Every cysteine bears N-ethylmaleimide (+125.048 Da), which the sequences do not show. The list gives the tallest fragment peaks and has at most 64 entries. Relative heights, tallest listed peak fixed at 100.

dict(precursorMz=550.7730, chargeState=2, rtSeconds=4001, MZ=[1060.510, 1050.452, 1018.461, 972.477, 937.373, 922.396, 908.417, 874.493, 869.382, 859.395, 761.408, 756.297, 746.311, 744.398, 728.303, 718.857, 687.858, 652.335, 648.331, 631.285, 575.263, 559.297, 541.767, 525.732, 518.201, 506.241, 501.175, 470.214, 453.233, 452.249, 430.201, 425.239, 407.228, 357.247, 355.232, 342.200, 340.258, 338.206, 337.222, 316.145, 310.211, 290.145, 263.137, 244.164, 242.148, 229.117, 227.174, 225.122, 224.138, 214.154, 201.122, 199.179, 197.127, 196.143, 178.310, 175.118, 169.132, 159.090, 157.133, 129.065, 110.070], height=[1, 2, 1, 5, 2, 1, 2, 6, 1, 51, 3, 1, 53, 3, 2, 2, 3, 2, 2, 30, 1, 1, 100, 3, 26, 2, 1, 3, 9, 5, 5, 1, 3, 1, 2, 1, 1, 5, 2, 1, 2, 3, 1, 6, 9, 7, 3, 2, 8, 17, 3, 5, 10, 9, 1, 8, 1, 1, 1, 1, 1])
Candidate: QLLDICDR
Confidence in the match: 99%
Chemical formula: C46H77N13O16S; Error: -1.6 ppm; Explained intensity: 82%; Stretches of unproven order: none
Matched peaks: precursor-H2O^2 = 541.767; y5 = 746.311; y6 = 859.395; y4 = 631.285; y3 = 518.201; a2 = 214.154; b4-NH3 = 453.233; b2 = 242.148; b2-H2O = 224.138; y1 = 175.118; internal LD = 229.117; y6^2 = 430.201; y7 = 972.477; b4-H2O = 452.249; b3-NH3 = 338.206; internal LL-CO = 199.179; internal LL = 227.174; internal LD-CO = 201.122; y2 = 290.145; b2-NH3 = 225.122; b3 = 355.232; b7-H2O = 908.417; b3-H2O = 337.222; y5-H2O = 728.303; y3-NH3 = 501.175; y4^2 = 316.145; internal LLD = 342.200

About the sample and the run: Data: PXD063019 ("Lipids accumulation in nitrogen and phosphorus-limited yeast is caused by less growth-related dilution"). The study covers Yarrowia lipolytica and Rhodotorula toruloides. Proteins were proteolysed with trypsin. Acquired with HCD fragmentation.